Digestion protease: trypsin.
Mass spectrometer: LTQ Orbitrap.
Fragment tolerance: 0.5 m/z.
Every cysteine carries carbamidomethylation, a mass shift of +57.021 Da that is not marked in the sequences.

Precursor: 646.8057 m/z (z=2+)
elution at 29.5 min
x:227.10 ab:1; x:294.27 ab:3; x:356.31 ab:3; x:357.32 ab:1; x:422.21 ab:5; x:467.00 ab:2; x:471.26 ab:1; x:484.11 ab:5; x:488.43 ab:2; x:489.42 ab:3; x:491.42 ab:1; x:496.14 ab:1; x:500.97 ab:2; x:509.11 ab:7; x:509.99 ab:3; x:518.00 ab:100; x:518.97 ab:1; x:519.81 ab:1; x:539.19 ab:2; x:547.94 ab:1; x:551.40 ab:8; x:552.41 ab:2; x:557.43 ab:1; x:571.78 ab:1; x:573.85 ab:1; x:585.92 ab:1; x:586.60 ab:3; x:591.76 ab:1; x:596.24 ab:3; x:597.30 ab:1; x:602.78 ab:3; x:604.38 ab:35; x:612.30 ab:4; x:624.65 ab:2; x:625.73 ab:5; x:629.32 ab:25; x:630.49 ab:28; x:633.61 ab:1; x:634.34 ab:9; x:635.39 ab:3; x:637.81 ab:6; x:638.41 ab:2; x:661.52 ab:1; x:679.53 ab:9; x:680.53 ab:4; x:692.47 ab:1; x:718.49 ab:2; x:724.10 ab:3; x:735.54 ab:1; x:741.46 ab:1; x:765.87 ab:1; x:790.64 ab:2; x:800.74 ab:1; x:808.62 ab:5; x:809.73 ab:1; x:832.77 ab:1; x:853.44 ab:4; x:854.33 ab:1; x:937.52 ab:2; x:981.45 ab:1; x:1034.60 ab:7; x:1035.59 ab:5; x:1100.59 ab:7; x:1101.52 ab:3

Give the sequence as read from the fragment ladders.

The precursor at m/z 646.8057 with charge 2+ has a neutral mass of 1291.597 Da.

y ladder from the C-terminus, baseline water + proton = 19.018:
y2 294.27: +275.25 = a gap that may be C(+57.02) + D, or F + K/Q, or K/Q + M(+15.99) (this step gives no order)
y3 422.21: +127.94 = K/Q
y4 551.40: +129.19 = E
y5 679.53: +128.13 = K/Q
y6 808.62: +129.09 = E
y7 937.52: +128.90 = E
y8 1034.60: +97.08 = P
From the last y ion to the whole peptide (MH+): 258.00 = possibly E + E

Result: (258.00 Da)PEE(K/Q)E(K/Q)(275.25 Da), incomplete where a mass is shown.

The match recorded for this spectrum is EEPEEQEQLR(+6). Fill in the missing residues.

The gap of 258.00 is EE, calculated 258.085.
The gap of 275.25 is LR(+6), calculated 275.205.
Peptide mass: 1291.599 Da (calculated).

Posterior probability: 0.99
Ion assignments: y_8++ at 518.00; y_5 at 679.53; y_4 at 551.40; y_8 at 1034.60; y_3 at 422.21; y_6 at 808.62; y_8 M+1 at 1035.59; y_5 M+1 at 680.53; b_7-H2O at 853.44; y_2 at 294.27; b_3 at 356.31; b_5-H2O at 596.24; y_7 at 937.52; y_4 M+1 at 552.41; b_5-H2O M+1 at 597.30; y_6 M+1 at 809.73